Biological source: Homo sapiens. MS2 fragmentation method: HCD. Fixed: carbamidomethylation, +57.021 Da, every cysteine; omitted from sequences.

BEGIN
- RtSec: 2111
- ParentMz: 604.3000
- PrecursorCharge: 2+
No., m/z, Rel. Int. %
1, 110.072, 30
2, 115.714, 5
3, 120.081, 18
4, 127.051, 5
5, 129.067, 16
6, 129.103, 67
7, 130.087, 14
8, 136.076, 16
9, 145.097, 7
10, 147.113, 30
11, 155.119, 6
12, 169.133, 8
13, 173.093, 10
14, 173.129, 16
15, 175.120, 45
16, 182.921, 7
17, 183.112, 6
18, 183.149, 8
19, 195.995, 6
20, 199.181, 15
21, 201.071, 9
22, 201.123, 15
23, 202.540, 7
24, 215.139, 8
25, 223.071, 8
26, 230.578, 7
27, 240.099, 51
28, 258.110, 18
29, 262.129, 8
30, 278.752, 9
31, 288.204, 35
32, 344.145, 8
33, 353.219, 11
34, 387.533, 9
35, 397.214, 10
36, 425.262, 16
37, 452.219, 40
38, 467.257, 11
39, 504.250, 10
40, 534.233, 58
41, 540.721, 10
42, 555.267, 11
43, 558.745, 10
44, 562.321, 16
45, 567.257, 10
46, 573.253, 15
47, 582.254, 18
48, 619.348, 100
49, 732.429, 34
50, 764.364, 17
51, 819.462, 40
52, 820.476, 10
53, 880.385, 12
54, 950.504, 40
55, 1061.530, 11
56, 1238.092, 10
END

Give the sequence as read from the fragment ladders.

The precursor ion at m/z 604.3000 carries charge 2+, so its neutral mass is 1206.585 Da.

y ions: C-terminus first, starting mass water plus a proton (19.018):
y1 175.120: +156.102 = R
y2 288.204: +113.084 = L/I
y3 425.262: +137.058 = H
y4 562.321: +137.059 = H
y5 619.348: +57.027 = G
y6 732.429: +113.081 = L/I
y7 819.462: +87.033 = S
y8 950.504: +131.042 = M
What remains between the final y ion and the whole peptide (MH+)? 257.09 = a gap (could be C(+57.02) + P, or E + Q, in either order)

Putting the steps together: <gap 257.09>MSLGHHLR. This is not a full sequence. I and L are not distinguished.

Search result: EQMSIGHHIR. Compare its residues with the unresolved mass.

Gap 257.09 -> EQ (257.101)
Total: 1206.593 Da calculated, 1206.585 Da from the precursor.

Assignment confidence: strong
Peaks accounted for: 110.072 immonium H | 173.129 SI-28 internal | 175.120 y1 | 183.112 SI-18 internal | 201.123 SI internal | 240.099 b2-18 | 258.110 b2 | 288.204 y2 | 425.262 y3 | 562.321 y4 | 619.348 y5 | 732.429 y6 | 819.462 y7 | 950.504 y8 | 1061.530 y9-17